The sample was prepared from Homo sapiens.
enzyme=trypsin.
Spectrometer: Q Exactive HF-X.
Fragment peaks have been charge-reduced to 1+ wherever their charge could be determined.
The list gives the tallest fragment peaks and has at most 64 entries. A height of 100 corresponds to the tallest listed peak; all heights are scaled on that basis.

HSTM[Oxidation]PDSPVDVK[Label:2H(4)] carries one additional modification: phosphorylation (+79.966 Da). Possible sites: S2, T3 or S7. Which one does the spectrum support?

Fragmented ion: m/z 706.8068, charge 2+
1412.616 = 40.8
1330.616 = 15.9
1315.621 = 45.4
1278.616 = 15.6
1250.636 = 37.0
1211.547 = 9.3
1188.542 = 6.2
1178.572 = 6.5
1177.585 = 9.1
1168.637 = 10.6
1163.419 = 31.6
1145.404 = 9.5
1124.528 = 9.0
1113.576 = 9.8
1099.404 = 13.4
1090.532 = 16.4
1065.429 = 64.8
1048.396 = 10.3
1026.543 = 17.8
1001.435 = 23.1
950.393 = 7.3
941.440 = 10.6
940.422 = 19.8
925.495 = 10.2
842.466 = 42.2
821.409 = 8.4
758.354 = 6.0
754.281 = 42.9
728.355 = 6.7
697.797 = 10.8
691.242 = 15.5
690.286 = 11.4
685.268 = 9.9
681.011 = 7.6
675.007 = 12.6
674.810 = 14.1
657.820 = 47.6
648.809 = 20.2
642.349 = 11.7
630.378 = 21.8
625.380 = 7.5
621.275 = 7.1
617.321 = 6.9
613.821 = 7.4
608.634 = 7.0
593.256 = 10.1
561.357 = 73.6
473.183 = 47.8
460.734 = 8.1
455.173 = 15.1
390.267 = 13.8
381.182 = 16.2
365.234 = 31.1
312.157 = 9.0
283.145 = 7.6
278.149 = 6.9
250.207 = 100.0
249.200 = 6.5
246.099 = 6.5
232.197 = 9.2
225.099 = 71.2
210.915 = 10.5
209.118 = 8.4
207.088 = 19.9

So it is S7: HSTM[Oxidation]PDS[Phospho]PVDVK[Label:2H(4)]. Ion(s) b4+ at 473.183, b6+ at 685.268 and y8+ at 940.422: match for S7, no match for T3. With the modification on S7 there is a fit to b2+ at 225.099, b4+ at 473.183 and y8+ at 940.422; with it on S2 there is not.

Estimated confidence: 0.99
Identified fragments: [(250.21, "y2+"), (561.36, "y5+"), (225.10, "b2+"), (1065.43, "b10-H3PO4+"), (473.18, "b4+"), (657.82, "p-H3PO4++"), (754.28, "b7-H3PO4+"), (842.47, "y8-H3PO4+"), (1412.62, "p+"), (1163.42, "b10+"), (365.23, "y3+"), (630.38, "y6-H3PO4+"), (207.09, "b2-H2O+"), (940.42, "y8+"), (1090.53, "y10-H3PO4+"), (691.24, "int PDS[Phospho]PVD"), (455.17, "b4-H2O+"), (674.81, "p-CH4SO++"), (1099.40, "b10-CH4SO+"), (697.80, "p-H2O++"), (941.44, "y8+ isotope"), (1048.40, "b9+"), (685.27, "b6+"), (1145.40, "b10-H2O+"), (1211.55, "y11-CH4SO+"), (232.20, "y2-H2O+"), (1177.59, "y11-H3PO4+"), (1124.53, "y10-CH4SO+"), (312.16, "int PVD"), (950.39, "b9-H3PO4+"), (728.36, "y6+"), (1178.57, "y11-H3PO4+ isotope")]